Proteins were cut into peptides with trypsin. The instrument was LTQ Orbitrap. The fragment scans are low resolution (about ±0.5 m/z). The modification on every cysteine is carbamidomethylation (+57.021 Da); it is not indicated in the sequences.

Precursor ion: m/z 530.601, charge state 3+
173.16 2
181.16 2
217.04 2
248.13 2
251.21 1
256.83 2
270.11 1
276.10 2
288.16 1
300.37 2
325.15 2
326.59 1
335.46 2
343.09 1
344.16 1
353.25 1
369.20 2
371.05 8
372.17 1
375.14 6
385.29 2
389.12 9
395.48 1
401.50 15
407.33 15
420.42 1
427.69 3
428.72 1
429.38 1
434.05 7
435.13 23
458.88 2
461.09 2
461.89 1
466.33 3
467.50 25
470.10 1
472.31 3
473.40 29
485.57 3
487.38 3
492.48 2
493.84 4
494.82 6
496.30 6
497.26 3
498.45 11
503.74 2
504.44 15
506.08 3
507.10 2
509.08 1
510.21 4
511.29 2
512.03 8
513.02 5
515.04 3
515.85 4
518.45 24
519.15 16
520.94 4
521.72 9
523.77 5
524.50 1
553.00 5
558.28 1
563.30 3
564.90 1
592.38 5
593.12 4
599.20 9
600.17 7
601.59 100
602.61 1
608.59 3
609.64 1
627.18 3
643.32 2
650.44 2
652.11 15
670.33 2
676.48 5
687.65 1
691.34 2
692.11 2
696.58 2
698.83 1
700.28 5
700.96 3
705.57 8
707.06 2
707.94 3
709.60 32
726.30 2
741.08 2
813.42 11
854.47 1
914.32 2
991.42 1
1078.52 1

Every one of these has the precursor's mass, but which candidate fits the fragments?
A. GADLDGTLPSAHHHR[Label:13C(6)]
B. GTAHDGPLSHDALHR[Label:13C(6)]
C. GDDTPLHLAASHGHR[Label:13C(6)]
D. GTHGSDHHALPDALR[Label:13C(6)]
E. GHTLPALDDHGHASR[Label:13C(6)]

Choose C, GDDTPLHLAASHGHR[Label:13C(6)].

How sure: near certain, 99%
Identified fragments:
375.14,y3
670.33,y6
427.69,y8 2+
601.59,y11 2+
401.50,y11 3+
652.11,y12 2+
435.13,y12 3+
709.60,y13 2+
473.40,y13 3+
389.12,b4
705.57,b14 2+
467.50,y13-H2O 3+ or y13-NH3 3+
599.20,y5 or b6